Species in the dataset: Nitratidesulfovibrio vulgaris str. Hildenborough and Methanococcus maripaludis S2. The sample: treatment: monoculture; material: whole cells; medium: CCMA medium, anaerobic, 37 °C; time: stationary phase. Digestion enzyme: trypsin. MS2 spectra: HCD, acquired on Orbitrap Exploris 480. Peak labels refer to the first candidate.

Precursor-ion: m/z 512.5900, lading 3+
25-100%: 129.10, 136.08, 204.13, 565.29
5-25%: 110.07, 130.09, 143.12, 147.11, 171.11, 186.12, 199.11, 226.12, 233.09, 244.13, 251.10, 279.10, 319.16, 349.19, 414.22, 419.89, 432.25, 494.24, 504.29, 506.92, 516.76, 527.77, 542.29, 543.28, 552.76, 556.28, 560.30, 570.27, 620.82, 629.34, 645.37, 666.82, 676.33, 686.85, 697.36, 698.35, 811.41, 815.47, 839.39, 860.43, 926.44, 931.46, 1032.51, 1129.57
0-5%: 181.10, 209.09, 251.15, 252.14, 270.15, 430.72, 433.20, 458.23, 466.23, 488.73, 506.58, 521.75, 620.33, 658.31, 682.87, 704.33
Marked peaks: 110.07 -> imm. H; 129.10 -> y1-H2O; 130.09 -> y1-NH3; 136.08 -> imm. Y; 147.11 -> y1; 171.11 -> internal PT-CO; 181.10 -> internal PT-H2O; 186.12 -> y2-H2O; 199.11 -> internal PT; 204.13 -> y2; 244.13 -> internal DK; 251.10 -> a2; 252.14 -> internal PTA-H2O; 270.15 -> internal PTA; 279.10 -> b2; 319.16 -> y3; 349.19 -> y6++; 419.89 -> y11+++; 430.72 -> y7++; 432.25 -> y4; 458.23 -> y12+++; 466.23 -> y8++; 488.73 -> b8++; 494.24 -> internal HQLD; 506.58 -> prec-H2O+++; 506.92 -> prec-NH3+++; 516.76 -> y9++; 543.28 -> y5-NH3; 552.76 -> b9++; 556.28 -> y10-H2O++; 560.30 -> y5; 565.29 -> y10++; 570.27 -> internal PTAYH; 620.33 -> y11-H2O++; 620.82 -> y11-NH3++; 629.34 -> y11++; 666.82 -> b11++; 676.33 -> b6; 686.85 -> y12++; 697.36 -> y6; 811.41 -> a7; 839.39 -> b7; 860.43 -> y7; 931.46 -> y8; 1032.51 -> y9; 1129.57 -> y10
Shortlist: {"YDKPTAYHQLDGK": 0.99}
Modifications: none
Monoisotopic mass: 1534.7416 Da
Precursor mass error: +4.3 ppm
Explained intensity: 83%
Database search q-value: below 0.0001
Order not fixed by the main ion series: none